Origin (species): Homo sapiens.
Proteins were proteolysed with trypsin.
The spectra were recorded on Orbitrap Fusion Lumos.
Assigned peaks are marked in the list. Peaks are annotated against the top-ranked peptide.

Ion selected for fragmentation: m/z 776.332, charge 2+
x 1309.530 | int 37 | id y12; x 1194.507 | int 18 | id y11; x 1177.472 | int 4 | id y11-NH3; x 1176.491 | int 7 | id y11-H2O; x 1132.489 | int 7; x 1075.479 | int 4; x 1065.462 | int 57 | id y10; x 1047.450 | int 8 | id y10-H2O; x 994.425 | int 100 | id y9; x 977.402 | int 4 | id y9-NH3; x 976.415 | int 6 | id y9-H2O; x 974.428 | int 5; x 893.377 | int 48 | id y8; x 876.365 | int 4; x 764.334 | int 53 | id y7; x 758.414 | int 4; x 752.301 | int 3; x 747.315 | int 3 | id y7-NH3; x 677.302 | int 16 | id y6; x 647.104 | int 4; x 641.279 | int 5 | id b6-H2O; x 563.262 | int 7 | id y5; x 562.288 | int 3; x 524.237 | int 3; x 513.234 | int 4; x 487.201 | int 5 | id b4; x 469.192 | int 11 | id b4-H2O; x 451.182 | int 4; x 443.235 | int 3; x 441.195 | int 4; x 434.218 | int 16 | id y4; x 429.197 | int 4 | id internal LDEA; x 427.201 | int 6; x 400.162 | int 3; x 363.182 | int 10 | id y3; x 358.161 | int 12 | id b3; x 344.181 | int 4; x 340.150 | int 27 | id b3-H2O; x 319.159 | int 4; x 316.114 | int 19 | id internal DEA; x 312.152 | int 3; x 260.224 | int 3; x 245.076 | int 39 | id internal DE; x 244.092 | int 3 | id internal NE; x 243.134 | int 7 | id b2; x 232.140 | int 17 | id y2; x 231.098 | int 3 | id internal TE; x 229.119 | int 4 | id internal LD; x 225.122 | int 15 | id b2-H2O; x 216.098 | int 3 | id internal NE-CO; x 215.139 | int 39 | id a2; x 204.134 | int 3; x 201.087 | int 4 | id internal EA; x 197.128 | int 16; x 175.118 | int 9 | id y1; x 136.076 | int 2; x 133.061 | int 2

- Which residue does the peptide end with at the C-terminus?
  Arginine, symbol R.

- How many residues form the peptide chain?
  Its length is 14 residues.

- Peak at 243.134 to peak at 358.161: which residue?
  Subtraction gives 115.027, which matches the residue mass of aspartate (D) (115.027).

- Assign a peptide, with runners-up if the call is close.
  ELDEATESNEAMGR
Confidence: 99%

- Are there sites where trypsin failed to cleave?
  No, none.

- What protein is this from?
  Myosin-11 (MYH11, P35749), residues 1906 to 1919.

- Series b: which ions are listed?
  b2, b3 and b4.

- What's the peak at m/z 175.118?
  mz=175.118; ion=y1; description=the last residue (R), charge 1+